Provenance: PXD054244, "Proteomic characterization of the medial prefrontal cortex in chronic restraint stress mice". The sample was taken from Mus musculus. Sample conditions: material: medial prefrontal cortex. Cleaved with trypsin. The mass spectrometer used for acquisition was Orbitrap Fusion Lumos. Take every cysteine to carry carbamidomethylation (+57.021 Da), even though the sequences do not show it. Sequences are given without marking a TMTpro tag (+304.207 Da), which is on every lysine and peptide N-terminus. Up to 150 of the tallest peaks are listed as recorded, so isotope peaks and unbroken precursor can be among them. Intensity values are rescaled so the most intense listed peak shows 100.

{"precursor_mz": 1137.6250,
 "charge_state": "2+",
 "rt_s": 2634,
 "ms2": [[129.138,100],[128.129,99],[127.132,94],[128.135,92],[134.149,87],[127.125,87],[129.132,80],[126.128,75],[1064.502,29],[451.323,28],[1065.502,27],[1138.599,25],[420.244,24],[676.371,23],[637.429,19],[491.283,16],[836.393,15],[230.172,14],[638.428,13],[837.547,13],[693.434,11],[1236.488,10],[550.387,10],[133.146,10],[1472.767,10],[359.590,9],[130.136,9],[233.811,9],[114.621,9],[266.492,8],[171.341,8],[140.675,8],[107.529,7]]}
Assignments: 451.32 = y1 +K; 550.39 = y2 +V; 637.43 = y3 +S; 837.55 = y5 +TV; 420.24 = b1 +D; 491.28 = b2 +A; 676.37 = b4 +GQ; 836.39 = b5 +C; 1064.50 = b7 +ID; 126.13 = reporter; 127.13 = reporter; 127.13 = reporter; 128.13 = reporter; 128.14 = reporter; 129.13 = reporter; 129.14 = reporter; 130.14 = reporter; 133.15 = reporter; 134.15 = reporter; 638.43 = y3 isotope; 1065.50 = b7 isotope
Candidate: DAGQCIDPYITVSVK
Certainty: 0.99
Share of listed intensity explained: 88% | Protein match: Axin interactor, dorsalization-associated protein (Aida, Q8C4Q6) | Precursor neutral mass: 2273.235 Da | Order not fixed by the main ion series: G3-Q4, I6-D7, P8-I10, T11-V12